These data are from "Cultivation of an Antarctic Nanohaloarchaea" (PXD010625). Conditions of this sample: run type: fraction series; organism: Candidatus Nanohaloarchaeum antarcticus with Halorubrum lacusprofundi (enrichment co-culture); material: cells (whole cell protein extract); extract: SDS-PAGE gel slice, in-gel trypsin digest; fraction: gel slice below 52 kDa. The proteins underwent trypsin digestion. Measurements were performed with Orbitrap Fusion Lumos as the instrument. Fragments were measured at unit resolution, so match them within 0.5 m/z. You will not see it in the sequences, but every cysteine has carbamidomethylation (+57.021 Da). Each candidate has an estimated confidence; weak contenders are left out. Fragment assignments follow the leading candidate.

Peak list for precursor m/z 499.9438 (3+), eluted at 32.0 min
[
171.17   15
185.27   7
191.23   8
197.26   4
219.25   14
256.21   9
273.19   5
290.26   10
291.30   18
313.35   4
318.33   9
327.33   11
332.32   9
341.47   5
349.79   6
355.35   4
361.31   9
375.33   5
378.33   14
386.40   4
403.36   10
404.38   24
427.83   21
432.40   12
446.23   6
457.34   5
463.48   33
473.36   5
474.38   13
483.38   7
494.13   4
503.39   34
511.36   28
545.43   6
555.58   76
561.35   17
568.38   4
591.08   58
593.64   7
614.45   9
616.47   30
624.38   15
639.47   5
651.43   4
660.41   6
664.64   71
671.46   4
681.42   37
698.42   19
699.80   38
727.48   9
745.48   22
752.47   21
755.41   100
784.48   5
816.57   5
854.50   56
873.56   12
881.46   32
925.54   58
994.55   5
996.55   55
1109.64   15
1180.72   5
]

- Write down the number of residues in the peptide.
  The peptide has 15 residues.

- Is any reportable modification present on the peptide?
  No, there is none to report.

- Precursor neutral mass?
  The value is 1496.810 Da, the product of (m/z − 1.00728) and 3.

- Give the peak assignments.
  - 375.33: y3 +SIR
- 432.40: y4 +G
- 561.35: y5 +E
- 698.42: y6 +H
- 349.79: y6(2+)
- 755.41: y7 +G
- 378.33: y7(2+)
- 854.50: y8 +V
- 427.83: y8(2+)
- 925.54: y9 +A
- 463.48: y9(2+)
- 996.55: y10 +A
- 1109.64: y11 +L
- 555.58: y11(2+)
- 1180.72: y12 +A
- 591.08: y12(2+)
- 664.64: y13(2+) +F
- 699.80: y14(2+) +A
- 171.17: b2 +VA
- 318.33: b3 +F
- 681.42: y6-NH3
- 290.26: a3
- 361.31: a4
- 474.38: a5
- 545.43: a6
- 494.13: precursor-H2O(3+)

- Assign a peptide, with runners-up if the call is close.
  VAFALAAVGHEGSIR (high)